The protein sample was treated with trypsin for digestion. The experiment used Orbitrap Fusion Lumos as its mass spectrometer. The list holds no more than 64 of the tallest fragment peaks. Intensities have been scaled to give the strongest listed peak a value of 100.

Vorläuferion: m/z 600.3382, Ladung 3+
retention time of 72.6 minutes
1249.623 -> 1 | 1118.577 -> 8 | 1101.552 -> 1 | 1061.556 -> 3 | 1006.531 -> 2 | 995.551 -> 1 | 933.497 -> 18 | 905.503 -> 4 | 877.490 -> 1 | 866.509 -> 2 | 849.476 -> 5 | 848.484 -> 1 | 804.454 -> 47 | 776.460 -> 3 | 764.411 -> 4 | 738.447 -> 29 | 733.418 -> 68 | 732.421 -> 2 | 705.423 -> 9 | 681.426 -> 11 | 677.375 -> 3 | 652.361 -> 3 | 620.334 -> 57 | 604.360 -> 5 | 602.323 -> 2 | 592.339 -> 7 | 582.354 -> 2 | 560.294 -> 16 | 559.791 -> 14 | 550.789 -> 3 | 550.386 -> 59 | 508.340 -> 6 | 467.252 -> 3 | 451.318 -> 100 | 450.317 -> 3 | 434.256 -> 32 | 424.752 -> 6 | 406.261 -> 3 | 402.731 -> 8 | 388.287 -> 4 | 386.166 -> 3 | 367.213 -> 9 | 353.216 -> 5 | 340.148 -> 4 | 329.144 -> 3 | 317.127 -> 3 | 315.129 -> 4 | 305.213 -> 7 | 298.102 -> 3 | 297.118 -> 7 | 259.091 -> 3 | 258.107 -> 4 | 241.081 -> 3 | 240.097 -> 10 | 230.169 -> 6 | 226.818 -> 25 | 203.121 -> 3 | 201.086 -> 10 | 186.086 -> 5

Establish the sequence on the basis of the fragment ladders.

A neutral mass of 1797.993 Da follows from the precursor at m/z 600.3382 with charge 3+.

In the y series, reading runs from the C-terminus and begins at water plus a proton (19.018):
y1 451.318: +432.300 = K(+304.21)
y2 550.386: +99.068 = V
y3 681.426: +131.040 = M
y4 738.447: +57.021 = G
y5 866.509: +128.062 = Q
y6 995.551: +129.042 = E
MH+ - last y ion: 803.45 = an unread stretch

b-ion series, N-terminus onward, starting at 1.007 (a proton):
b1 434.256: +433.249 = E with the terminal +304.21
b2 620.334: +186.078 = W
b3 733.418: +113.084 = L/I
b4 804.454: +71.036 = A
b5 933.497: +129.043 = E
b6 1061.556: +128.059 = Q
b7 1118.577: +57.021 = G
b8 1249.623: +131.046 = M
Mass difference, last b ion to MH+ minus H2O: 531.37 = a gap that may be K(+304.21) + V (this step gives no order)

Spectrum assigned to (+304.21)-EWLAEQGMVK(+304.21) (calc. 1797.994 Da). The mass differences alone cannot distinguish L from I.

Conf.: 99%
Peak annotations: {"451.318": "y1", "550.386": "y2", "681.426": "y3", "738.447": "y4", "866.509": "y5", "995.551": "y6", "434.256": "b1", "620.334": "b2", "733.418": "b3", "804.454": "b4", "933.497": "b5", "1061.556": "b6", "1118.577": "b7", "1249.623": "b8", "849.476": "y5-NH3", "602.323": "b2-H2O", "1101.552": "b7-NH3", "406.261": "a1", "592.339": "a2", "705.423": "a3", "776.460": "a4", "905.503": "a5", "186.086": "internal QG", "201.086": "internal AE", "240.097": "internal EQ-H2O", "258.107": "internal EQ", "297.118": "internal EQG-H2O", "315.129": "internal EQG", "317.127": "internal QGM", "329.144": "internal AEQ", "386.166": "internal AEQG", "305.213": "intact tag"}